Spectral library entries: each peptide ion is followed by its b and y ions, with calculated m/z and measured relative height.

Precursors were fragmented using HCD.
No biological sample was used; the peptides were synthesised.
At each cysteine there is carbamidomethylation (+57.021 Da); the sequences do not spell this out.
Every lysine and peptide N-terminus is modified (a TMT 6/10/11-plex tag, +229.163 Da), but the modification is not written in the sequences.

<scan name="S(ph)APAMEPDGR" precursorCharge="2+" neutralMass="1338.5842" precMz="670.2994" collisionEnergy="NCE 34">
<mz_array>175.119 232.140 287.135 397.169 436.700 444.220 468.206 636.296 704.303 767.336 872.393 896.379 943.430 1108.458</mz_array>
<intensity_array>30 100 3 18 2 28 5 5 3 4 18 7 8 2</intensity_array>
<assignment>"y1" "y2" "y5(2+)" "b1" "y8(2+)" "y4" "b2" "b4" "y6" "b5" "y8" "b6" "y9" "b8"</assignment>
</scan>

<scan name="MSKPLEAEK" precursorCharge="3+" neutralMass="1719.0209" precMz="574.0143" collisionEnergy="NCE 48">
<mz_array>361.211 376.276 403.254 448.243 451.780 505.318 508.322 572.844 576.355 608.362 672.883 680.416 705.398 805.501 818.482 915.535</mz_array>
<intensity_array>81 100 32 63 7 36 13 26 71 6 3 7 32 11 15 67</intensity_array>
<assignment>"b1" "y1" "b3(2+)" "b2" "b4(2+)" "y2" "b5(2+)" "b6(2+)" "y3" "b7(2+)" "b8(2+)" "y8(2+)" "y4" "b3" "y5" "y6"</assignment>
</scan>

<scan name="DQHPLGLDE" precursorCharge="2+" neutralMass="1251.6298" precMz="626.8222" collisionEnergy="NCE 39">
<mz_array>148.060 263.087 345.197 354.187 410.729 439.240 473.256 495.782 553.296 610.315 643.330 707.367 820.451 877.473</mz_array>
<intensity_array>3 15 34 16 11 22 73 1 3 100 5 2 1 2</intensity_array>
<assignment>"y1" "y2" "b1" "b4(2+)" "b5(2+)" "b6(2+)" "b2" "b7(2+)" "b8(2+)" "b3" "y6" "b4" "b5" "b6"</assignment>
</scan>

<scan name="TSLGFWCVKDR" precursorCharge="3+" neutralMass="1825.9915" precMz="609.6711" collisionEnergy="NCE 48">
<mz_array>175.119 290.146 324.206 331.218 418.250 531.334 546.795 588.355 647.404 648.840 735.424 746.472 748.898 906.503 921.503 1081.534 1092.582 1296.672</mz_array>
<intensity_array>100 9 1 24 48 27 2 76 4 2 28 4 2 6 4 3 4 4</intensity_array>
<assignment>"y1" "y2" "y3(2+)" "b1" "b2" "b3" "y6(2+)" "b4" "y3" "y8(2+)" "b5" "y4" "y10(2+)" "y5" "b6" "b7" "y6" "y8"</assignment>
</scan>

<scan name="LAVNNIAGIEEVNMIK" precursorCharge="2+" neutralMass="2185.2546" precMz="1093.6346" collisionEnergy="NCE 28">
<mz_array>343.254 376.276 414.291 489.360 513.360 620.400 627.403 734.443 741.446 833.512 854.530 925.567 962.554 982.588 1091.597 1095.672 1204.681 1224.715 1261.702 1332.740 1353.758 1445.823 1452.826 1559.866 1566.869 1673.909 1810.993 1844.015</mz_array>
<intensity_array>29 100 30 16 38 11 15 20 21 9 40 29 11 10 22 20 4 6 19 17 3 5 4 3 2 4 2 2</intensity_array>
<assignment>"b1" "y1" "b2" "y2" "b3" "y3" "b4" "y4" "b5" "y5" "b6" "b7" "y6" "b8" "y7" "b9" "y8" "b10" "y9" "y10" "b11" "y11" "b12" "y12" "b13" "y13" "b15" "y15"</assignment>
</scan>

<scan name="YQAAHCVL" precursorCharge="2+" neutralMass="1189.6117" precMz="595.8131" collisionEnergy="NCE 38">
<mz_array>231.170 391.201 393.234 400.716 480.732 521.292 528.260 530.266 592.329 663.366 800.425</mz_array>
<intensity_array>2 2 4 49 27 13 3 3 35 100 17</intensity_array>
<assignment>"y2" "y3" "b1" "b5(2+)" "b6(2+)" "b2" "y4" "b7(2+)" "b3" "b4" "b5"</assignment>
</scan>

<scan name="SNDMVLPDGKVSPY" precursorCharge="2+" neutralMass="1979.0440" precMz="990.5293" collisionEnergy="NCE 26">
<mz_array>279.134 317.202 431.245 546.272 677.313 758.416 776.381 807.950 851.466 879.514 889.465 1091.593 1101.545 1204.677 1434.786</mz_array>
<intensity_array>8 15 10 93 25 29 57 64 100 93 79 78 75 29 26</intensity_array>
<assignment>"y2" "b1" "b2" "b3" "b4" "b10(2+)" "b5" "b11(2+)" "b12(2+)" "y6" "b6" "y8" "b8" "y9" "y11"</assignment>
</scan>

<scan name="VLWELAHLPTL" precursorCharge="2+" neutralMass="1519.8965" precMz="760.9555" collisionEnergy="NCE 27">
<mz_array>233.150 329.239 330.202 442.323 443.286 539.816 580.345 596.358 644.884 695.408 757.445 870.529 941.566 1078.625 1191.709</mz_array>
<intensity_array>6 3 72 2 10 100 3 63 2 4 3 3 12 7 9</intensity_array>
<assignment>"y2" "b1" "y3" "b2" "y4" "b7(2+)" "y5" "b8(2+)" "b9(2+)" "b10(2+)" "b4" "b5" "b6" "b7" "b8"</assignment>
</scan>

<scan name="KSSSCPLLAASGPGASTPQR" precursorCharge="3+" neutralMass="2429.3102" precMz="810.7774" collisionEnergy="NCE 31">
<mz_array>175.119 294.218 381.250 400.230 407.214 424.766 435.725 501.278 504.781 514.760 553.307 588.310 609.849 659.347 666.391 701.910 711.889 716.369 737.429 780.945 809.455 813.421 848.524 870.443 886.492 922.011 957.475 965.527 1008.555 1016.051 1028.512 1099.549 1212.633 1218.692 1325.717 1331.776 1402.813 1422.770 1473.850</mz_array>
<intensity_array>4 2 1 9 10 3 3 6 35 2 9 8 99 4 100 86 4 5 53 25 14 32 3 40 2 5 53 3 9 2 44 54 21 6 3 4 3 7 3</intensity_array>
<assignment>"y1" "b1(2+)" "b3(2+)" "y3" "y8(2+)" "b4(2+)" "y9(2+)" "y4" "b5(2+)" "y11(2+)" "b6(2+)" "y5" "b7(2+)" "y6" "b8(2+)" "b9(2+)" "y15(2+)" "y7" "b10(2+)" "b11(2+)" "b12(2+)" "y8" "b4" "y9" "b14(2+)" "b15(2+)" "y10" "b16(2+)" "b5" "b17(2+)" "y11" "y12" "y13" "b7" "y14" "b8" "b9" "y15" "b10"</assignment>
</scan>

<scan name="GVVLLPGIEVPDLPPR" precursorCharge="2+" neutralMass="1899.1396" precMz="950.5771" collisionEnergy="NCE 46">
<mz_array>175.119 272.172 287.192 369.224 386.260 482.309 485.328 598.413 694.388 711.497 793.457 865.571 1092.605 1107.698 1189.658</mz_array>
<intensity_array>27 14 51 37 97 88 100 52 5 17 7 5 1 1 5</intensity_array>
<assignment>"y1" "y2" "b1" "y3" "b2" "y4" "b3" "b4" "y6" "b5" "y7" "b7" "y10" "b9" "y11"</assignment>
</scan>

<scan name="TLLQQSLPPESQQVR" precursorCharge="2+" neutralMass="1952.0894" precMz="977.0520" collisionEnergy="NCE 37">
<mz_array>175.119 274.187 331.218 402.246 444.302 470.746 530.305 557.386 617.337 685.445 746.379 813.503 843.432 900.535 940.485 1013.619 1053.569 1140.601 1268.659 1396.718 1509.802 1622.886 1778.985</mz_array>
<intensity_array>28 5 71 6 81 2 5 59 39 43 3 35 15 48 100 23 14 21 14 14 10 5 3</intensity_array>
<assignment>"y1" "y2" "b1" "y3" "b2" "y8(2+)" "y4" "b3" "y5" "b4" "y6" "b5" "y7" "b6" "y8" "b7" "y9" "y10" "y11" "y12" "y13" "y14" "b14"</assignment>
</scan>